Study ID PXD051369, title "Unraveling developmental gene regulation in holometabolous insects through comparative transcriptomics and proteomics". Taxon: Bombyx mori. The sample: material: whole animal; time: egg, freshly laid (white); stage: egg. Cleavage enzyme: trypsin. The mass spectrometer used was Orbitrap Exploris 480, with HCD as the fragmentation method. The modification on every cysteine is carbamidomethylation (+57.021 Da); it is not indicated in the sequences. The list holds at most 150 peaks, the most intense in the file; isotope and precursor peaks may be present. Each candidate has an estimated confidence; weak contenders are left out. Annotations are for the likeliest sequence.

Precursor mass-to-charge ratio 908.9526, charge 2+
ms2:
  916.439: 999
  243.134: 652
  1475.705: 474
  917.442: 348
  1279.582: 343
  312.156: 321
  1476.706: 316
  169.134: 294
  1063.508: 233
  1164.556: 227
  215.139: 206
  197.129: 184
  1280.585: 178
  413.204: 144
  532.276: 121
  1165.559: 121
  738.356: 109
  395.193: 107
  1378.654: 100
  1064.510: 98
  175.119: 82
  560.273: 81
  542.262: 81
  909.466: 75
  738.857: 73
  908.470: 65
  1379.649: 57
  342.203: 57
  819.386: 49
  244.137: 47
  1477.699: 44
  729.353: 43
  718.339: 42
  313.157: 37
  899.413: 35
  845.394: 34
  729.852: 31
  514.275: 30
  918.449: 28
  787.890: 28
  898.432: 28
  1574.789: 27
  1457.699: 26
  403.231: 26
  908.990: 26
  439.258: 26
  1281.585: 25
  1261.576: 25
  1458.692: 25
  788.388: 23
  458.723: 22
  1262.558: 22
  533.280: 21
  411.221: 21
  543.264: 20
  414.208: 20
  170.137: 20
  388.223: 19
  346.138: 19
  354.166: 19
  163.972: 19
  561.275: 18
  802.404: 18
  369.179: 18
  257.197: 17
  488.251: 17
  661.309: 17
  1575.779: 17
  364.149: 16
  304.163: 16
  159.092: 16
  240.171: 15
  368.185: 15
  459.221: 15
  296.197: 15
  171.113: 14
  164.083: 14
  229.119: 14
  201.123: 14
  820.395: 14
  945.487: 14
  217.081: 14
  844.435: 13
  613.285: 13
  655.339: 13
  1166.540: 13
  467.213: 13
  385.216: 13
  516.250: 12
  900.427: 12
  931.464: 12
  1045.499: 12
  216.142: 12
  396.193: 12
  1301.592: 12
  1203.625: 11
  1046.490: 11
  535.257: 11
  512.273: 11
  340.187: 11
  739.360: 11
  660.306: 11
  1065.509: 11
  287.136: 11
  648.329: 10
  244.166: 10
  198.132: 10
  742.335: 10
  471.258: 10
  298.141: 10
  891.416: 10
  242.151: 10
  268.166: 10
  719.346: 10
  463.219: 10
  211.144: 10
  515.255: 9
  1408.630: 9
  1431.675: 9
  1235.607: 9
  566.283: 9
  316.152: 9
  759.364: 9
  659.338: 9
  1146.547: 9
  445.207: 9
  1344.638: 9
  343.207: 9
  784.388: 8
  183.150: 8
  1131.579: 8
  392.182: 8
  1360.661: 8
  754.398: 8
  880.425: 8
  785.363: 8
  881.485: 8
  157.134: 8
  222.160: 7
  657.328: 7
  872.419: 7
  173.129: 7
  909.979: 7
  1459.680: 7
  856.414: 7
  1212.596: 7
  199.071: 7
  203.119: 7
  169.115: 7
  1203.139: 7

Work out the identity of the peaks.
175.119 → y1 +R
304.163 → y2 +E
403.231 → y3 +V
532.276 → y4 +E
718.339 → y6 +GE
819.386 → y7 +T
916.439 → y8 +P
458.723 → y8(2+)
1063.508 → y9 +F
1164.556 → y10 +T
1279.582 → y11 +D
1378.654 → y12 +V
1475.705 → y13 +P
738.356 → y13(2+)
787.890 → y14(2+) +V
243.134 → b2 +LE
342.203 → b3 +V
439.258 → b4 +P
754.398 → b7 +VDT
287.136 → y2-NH3
898.432 → y8-H2O
899.413 → y8-NH3
1045.499 → y9-H2O
1146.547 → y10-H2O
1261.576 → y11-H2O
1262.558 → y11-NH3
1457.699 → y13-H2O
729.353 → y13-H2O(2+)
215.139 → a2
169.134 → int(VP-CO)
197.129 → int(VP)
199.071 → int(DT-H2O)
201.123 → int(EV-CO)
217.081 → int(DT)
229.119 → int(EV)
296.197 → int(VPV)
298.141 → int(VDT-H2O)
312.156 → int(PVD)
316.152 → int(VDT)
346.138 → int(DTF-H2O)
364.149 → int(DTF)
413.204 → int(PVDT)
463.219 → int(VDTF)
560.273 → int(PVDTF)
613.285 → int(PTGEEV)
657.328 → int(PVDTFP)
170.137 → int(VP-CO)+i
198.132 → int(VP)+i
216.142 → a2+i
244.137 → b2+i
313.157 → int(PVD)+i
343.207 → b3+i
414.208 → int(PVDT)+i
459.221 → y8(2+)+i
533.280 → y4+i
561.275 → int(PVDTF)+i
719.346 → y6+i
729.852 → y13-H2O(2+)+i
738.857 → y13(2+)+i
739.360 → y13(2+)+2i
788.388 → y14(2+)+i
820.395 → y7+i
917.442 → y8+i
918.449 → y8+2i
1064.510 → y9+i
1065.509 → y9+2i
1165.559 → y10+i
1280.585 → y11+i
1281.585 → y11+2i
1379.649 → y12+i
1458.692 → y13-H2O+i
1476.706 → y13+i
1477.699 → y13+2i

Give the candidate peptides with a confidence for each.
1) LEVPVDTFPTGEEVER - 0.99

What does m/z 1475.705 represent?
The identity of the m/z 1475.705 peak is y13: the last 13 residues (PVDTFPTGEEVER), charge 1+.

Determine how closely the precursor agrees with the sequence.
Expected m/z 908.9518; deviation +0.9 ppm.

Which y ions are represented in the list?
y1, y2, y3, y4, y6, y7, y8, y9, y10, y11, y12, y13 and y14.